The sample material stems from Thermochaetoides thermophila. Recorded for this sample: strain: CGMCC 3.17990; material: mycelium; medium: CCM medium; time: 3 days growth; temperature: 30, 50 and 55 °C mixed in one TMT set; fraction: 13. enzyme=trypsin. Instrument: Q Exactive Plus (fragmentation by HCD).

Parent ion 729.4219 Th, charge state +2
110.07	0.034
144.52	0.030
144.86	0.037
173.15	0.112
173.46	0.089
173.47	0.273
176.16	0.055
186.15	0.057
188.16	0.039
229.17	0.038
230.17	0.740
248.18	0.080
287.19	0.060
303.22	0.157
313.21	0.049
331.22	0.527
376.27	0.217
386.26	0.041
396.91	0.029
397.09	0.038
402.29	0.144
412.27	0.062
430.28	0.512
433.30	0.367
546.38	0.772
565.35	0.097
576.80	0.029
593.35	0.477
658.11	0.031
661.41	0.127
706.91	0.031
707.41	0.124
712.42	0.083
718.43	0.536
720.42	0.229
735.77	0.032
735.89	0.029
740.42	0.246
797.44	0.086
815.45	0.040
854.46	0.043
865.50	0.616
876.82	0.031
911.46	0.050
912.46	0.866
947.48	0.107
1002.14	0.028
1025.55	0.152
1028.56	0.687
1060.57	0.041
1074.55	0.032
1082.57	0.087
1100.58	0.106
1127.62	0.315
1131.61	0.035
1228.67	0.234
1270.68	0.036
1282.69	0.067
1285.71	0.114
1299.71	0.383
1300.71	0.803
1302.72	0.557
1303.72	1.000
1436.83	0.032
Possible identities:
1. [+229.1629]-TVYFGDIGK[+229.1629], probability 99%
Precursor error: -2.7 ppm
Share of listed intensity explained: 61%
Protein match: Putative ATP-binding cassette (ABC) transporter protein (CTHT_0046530, G0S9N5)
Organism: Chaetomium thermophilum
Order not fixed by the main ion series: none
Fragment assignments: tag ion at 230.17 | a1 at 303.22 | b1 at 331.22 | y1 at 376.27 | a2 at 402.29 | b2-H2O at 412.27 | b2 at 430.28 | y2 at 433.30 | y3 at 546.38 | a3 at 565.35 | b3 at 593.35 | y4 at 661.41 | a4 at 712.42 | y5 at 718.43 | p-H2O^2 at 720.42 | b4 at 740.42 | b5 at 797.44 | y6 at 865.50 | b6 at 912.46 | b7 at 1025.55 | y7 at 1028.56 | b8 at 1082.57 | y8 at 1127.62